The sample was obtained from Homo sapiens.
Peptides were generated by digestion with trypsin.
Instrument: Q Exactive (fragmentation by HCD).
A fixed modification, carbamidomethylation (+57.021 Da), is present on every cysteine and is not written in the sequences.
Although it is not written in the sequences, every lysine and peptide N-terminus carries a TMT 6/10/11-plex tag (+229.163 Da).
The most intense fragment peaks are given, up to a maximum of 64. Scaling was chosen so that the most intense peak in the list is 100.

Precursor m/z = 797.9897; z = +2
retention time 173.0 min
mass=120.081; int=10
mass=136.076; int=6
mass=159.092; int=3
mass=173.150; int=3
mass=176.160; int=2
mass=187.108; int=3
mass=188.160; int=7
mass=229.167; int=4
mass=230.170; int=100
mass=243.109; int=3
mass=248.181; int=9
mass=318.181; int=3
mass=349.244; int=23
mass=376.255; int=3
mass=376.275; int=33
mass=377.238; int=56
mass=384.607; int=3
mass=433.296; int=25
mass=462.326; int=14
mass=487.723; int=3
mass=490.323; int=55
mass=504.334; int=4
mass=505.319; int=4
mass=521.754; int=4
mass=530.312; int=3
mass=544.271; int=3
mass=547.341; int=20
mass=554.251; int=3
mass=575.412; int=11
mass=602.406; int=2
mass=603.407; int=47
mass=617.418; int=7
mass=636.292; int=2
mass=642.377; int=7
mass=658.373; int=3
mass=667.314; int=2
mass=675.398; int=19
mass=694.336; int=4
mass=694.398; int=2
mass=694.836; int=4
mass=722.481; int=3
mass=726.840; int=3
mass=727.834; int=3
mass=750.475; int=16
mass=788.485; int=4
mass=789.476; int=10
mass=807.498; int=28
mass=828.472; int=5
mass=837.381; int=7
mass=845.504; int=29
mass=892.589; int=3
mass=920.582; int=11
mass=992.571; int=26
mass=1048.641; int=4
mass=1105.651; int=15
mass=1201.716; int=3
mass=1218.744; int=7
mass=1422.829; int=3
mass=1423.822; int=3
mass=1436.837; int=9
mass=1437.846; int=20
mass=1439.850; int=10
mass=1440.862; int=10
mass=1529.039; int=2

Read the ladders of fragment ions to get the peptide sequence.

Precursor m/z = 797.9897, charge = 2+, neutral mass = 1593.965 Da.

With water plus a proton (19.018) as the starting point, the y ladder from the C-terminus reads:
y1 376.275: +357.257 = K(+229.16)
y2 433.296: +57.021 = G
y3 547.341: +114.045 = N
y4 675.398: +128.057 = Q
y5 788.485: +113.087 = L/I
y6 845.504: +57.019 = G
y7 992.571: +147.067 = F
y8 1105.651: +113.080 = L/I
y9 1218.744: +113.093 = L/I
From the last y ion to the intact peptide (MH+): 376.23 = F with the terminal +229.16

b ladder as read from the N-terminus, with a proton (1.007) as the base:
b1 377.238: +376.231 = F with the terminal +229.16
b2 490.323: +113.085 = L/I
b3 603.407: +113.084 = L/I
b4 750.475: +147.068 = F
b5 807.498: +57.023 = G
b6 920.582: +113.084 = L/I
b7 1048.641: +128.059 = Q
MH+ less water exceeds the last b ion by 528.32, corresponding to an unassigned stretch

The matched peptide is FLLFGLQNGK, calculated mass 1593.965 Da. Caveat: nothing in these steps tells L from I.

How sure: confident, 99%
Peaks accounted for: immonium F = 120.08, whole tag = 230.17, internal-QN = 243.11, internal-LFG = 318.18, a1+ = 349.24, y1+ = 376.28, b1+ = 377.24, y2+ = 433.30, a2+ = 462.33, b2+ = 490.32, y3-NH3+ = 530.31, y3+ = 547.34, a3+ = 575.41, b3+ = 603.41, y4-NH3+ = 658.37, y4+ = 675.40, a4+ = 722.48, b4+ = 750.48, y5+ = 788.49, parent-NH3++ = 789.48, b5+ = 807.50, y6-NH3+ = 828.47, y6+ = 845.50, a6+ = 892.59, b6+ = 920.58, y7+ = 992.57, b7+ = 1048.64, y8+ = 1105.65, y9+ = 1218.74